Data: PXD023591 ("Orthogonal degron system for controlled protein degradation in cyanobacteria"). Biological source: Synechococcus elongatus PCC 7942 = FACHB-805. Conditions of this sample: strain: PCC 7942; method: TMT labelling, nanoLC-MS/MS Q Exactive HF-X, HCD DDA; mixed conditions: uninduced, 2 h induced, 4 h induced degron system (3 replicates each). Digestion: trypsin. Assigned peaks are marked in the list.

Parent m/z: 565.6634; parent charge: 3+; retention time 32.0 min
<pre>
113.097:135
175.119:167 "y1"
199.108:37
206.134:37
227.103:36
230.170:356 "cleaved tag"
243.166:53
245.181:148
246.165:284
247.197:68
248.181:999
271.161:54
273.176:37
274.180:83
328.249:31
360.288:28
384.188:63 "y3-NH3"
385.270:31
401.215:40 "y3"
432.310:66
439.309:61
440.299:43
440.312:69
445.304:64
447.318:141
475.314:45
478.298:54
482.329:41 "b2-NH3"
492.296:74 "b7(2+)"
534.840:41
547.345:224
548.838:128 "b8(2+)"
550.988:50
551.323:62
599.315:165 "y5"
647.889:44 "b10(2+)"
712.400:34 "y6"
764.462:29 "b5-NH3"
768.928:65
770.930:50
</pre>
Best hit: (+229.16)-LRPGQTTLPTPER, fairly confident, 90%
Mods: a TMT 6/10/11-plex tag on the N-terminus
Formula: C71[13C]4H128N21[15N]O22
Monoisotopic mass: 1693.9678 Da
Neutral mass: 1693.968 Da
Order not fixed by the main ion series: L1-T7, P9-T10, P11-E12